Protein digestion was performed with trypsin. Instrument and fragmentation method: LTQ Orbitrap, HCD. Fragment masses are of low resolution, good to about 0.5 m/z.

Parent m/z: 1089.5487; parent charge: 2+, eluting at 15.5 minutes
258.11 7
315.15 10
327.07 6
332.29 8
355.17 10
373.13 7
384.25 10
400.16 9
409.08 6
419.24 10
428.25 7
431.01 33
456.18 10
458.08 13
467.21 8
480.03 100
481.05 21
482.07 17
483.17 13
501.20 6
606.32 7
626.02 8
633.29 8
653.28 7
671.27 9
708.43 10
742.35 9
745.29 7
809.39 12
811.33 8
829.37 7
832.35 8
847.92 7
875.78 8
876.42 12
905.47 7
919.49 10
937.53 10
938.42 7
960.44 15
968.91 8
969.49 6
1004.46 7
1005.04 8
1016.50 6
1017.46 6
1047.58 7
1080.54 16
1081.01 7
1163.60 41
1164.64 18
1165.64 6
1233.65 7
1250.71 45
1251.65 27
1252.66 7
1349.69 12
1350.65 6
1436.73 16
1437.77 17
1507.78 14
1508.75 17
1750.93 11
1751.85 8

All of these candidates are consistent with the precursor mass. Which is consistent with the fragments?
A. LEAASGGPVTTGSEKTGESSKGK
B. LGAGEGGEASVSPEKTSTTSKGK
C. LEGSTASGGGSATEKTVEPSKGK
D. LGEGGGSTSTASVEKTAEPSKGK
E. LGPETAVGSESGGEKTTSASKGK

B - LGAGEGGEASVSPEKTSTTSKGK. Matched b and y fragment ions: 4 for A, 21 for B, 5 for C, 8 for D and 4 for E.

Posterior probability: 99%
Marked peaks: 332.29 y3 | 419.24 y4 | 708.43 y7 | 809.39 y8 | 937.53 y9 | 1163.60 y11 | 1250.71 y12 | 626.02 y12 2+ | 1349.69 y13 | 1436.73 y14 | 1507.78 y15 | 847.92 y17 2+ | 1750.93 y18 | 876.42 y18 2+ | 968.91 y20 2+ | 1004.46 y21 2+ | 428.25 b5 | 671.27 b8 | 742.35 b9 | 829.37 b10 | 1016.50 b22 2+ | 315.15 y3-NH3 | 919.49 y9-H2O | 1233.65 y12-NH3 | 467.21 b6-H2O | 653.28 b8-H2O | 811.33 b10-H2O | 400.16 a5 | 1080.54 p-H2O 2+ | 938.42 y9 13C | 1164.64 y11 13C | 1251.65 y12 13C | 1350.65 y13 13C | 1437.77 y14 13C | 1751.85 y18 13C